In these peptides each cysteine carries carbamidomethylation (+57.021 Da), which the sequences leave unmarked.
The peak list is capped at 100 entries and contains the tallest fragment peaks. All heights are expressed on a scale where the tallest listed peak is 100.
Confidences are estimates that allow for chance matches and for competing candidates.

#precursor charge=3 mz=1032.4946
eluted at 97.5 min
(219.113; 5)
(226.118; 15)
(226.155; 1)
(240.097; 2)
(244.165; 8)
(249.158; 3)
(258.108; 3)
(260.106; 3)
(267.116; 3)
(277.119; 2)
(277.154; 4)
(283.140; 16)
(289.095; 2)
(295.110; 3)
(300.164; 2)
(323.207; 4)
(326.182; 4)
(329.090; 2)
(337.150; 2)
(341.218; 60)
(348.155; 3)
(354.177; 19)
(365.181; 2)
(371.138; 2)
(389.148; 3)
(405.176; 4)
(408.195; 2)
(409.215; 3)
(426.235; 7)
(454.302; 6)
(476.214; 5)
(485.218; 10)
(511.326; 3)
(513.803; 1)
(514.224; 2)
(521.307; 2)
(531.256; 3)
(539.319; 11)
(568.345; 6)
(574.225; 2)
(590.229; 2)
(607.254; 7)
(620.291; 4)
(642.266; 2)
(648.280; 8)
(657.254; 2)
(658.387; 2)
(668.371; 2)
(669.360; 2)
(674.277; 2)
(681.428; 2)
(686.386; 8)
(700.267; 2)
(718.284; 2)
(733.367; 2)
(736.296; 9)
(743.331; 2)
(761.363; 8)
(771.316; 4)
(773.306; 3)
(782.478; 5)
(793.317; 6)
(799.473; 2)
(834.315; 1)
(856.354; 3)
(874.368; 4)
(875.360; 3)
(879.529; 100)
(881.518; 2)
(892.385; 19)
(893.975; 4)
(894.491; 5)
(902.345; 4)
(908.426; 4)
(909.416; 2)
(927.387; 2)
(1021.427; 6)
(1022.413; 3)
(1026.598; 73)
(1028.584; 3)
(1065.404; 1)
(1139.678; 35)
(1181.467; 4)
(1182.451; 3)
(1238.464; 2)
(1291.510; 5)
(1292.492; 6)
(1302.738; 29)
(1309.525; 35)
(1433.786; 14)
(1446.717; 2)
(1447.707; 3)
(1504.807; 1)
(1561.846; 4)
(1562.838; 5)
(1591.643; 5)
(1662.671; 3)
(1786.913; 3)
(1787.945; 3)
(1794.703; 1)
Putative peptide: AFEQMEGVECGAPQGAMYLFPTINLPPK 99%
PTMs: only the fixed ones
Theoretical neutral mass: 3094.4602 Da
Precursor mass error: +0.6 ppm
Explained intensity: 84%
Cleavages seen: 23 of 27
Protein: Glutamate pyruvate transaminase (SMACR_06144, A0A8S8ZJI5)
Residues: 389-416
Species: Sordaria macrospora
Measured neutral mass: 3094.462 Da
Stretches of unproven order: A1-F2, G11-A12, P13-Q14, P27-K28
Labelled peaks: b2 = 219.113; int(PQ) = 226.118; y2-H2O = 226.155; int(EQ-H2O) = 240.097; y2 = 244.165; int(YL-CO) = 249.158; int(EQ) = 258.108; int(QM) = 260.106; int(MY-CO) = 267.116; int(FE) = 277.119; int(YL) = 277.154; int(PQG) = 283.140; int(CGA) = 289.095; int(MY) = 295.110; y3-H2O = 323.207; y3 = 341.218; b3 = 348.155; int(GAPQ) = 354.177; int(EQM-H2O) = 371.138; int(EQM) = 389.148; int(FEQ) = 405.176; int(MYL) = 408.195; int(PTIN) = 426.235; y4 = 454.302; b4 = 476.214; int(PQGAM) = 485.218; y9²⁺ = 513.803; int(PTINL) = 539.319; y5 = 568.345; b5-NH3 = 590.229; b5 = 607.254; int(PQGAMY) = 648.280; y6 = 681.428; b6-H2O = 718.284; b6 = 736.296; y7 = 782.478; b7 = 793.317; b8-H2O = 874.368; b8-NH3 = 875.360; y8 = 879.529; b8 = 892.385; y16²⁺ = 893.975; b9 = 1021.427; y9 = 1026.598; y10 = 1139.678; b10 = 1181.467; b12-H2O = 1291.510; b12-NH3 = 1292.492; y11 = 1302.738; b12 = 1309.525; y12 = 1433.786; y13 = 1504.807; y14 = 1561.846; y14+i = 1562.838; b15 = 1591.643; b16 = 1662.671

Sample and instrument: Sample origin: Sordaria macrospora. Recorded for this sample: strain: R19027 (wild type); genotype: wild type; genome: PRJNA391581; material: mycelium; time: 7 days; medium: BMM liquid medium; method: trypsin digestion, pH 8. The protein sample was treated with trypsin for digestion.